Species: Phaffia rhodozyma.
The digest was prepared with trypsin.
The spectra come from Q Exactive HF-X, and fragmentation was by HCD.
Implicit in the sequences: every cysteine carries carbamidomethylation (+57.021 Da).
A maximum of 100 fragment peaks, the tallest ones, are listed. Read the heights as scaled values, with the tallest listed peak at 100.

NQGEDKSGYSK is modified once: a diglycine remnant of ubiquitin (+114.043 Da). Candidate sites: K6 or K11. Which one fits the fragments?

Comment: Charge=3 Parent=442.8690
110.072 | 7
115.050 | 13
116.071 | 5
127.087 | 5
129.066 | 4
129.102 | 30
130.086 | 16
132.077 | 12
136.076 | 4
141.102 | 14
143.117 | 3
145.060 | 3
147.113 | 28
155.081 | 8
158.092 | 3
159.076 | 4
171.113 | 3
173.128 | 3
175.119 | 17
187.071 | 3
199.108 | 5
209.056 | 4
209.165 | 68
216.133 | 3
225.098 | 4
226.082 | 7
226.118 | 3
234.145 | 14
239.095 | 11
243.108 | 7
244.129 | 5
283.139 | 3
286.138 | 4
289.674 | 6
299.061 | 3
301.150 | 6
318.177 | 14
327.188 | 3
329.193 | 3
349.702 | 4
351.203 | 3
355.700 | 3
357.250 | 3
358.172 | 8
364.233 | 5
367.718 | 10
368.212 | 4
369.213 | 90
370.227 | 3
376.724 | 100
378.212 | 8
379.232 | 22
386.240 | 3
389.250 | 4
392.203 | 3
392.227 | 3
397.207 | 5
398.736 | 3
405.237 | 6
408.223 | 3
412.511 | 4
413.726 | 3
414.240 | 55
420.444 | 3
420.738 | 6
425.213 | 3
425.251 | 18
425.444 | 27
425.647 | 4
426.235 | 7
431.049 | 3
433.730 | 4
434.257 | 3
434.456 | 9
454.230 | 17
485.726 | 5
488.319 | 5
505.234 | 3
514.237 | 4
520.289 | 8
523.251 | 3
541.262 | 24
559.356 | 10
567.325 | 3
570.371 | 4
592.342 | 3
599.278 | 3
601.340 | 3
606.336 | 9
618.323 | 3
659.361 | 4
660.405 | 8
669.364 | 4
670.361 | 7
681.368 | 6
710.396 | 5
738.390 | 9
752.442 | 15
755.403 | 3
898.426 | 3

On the basis of y1+ at 147.113, y4+ at 454.230 and y5+ at 541.262, the site that fits is K6, not K11. K6 bears the modification, and the peptide is NQGEDK(gg)SGYSK.

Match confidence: high
Peak labels:
129.10 y1-H2O+
147.11 y1+
541.26 y5+
454.23 y4+
130.09 y1-NH3+
234.15 y2+
226.08 b2-NH3+
243.11 b2+
397.21 y3+
199.11 y3++
136.08 imm(Y)
514.24 y8++
225.10 b2-H2O+
216.13 y2-H2O+
898.43 y7+
523.25 y5-H2O+
505.23 y8-H2O++
392.20 y6++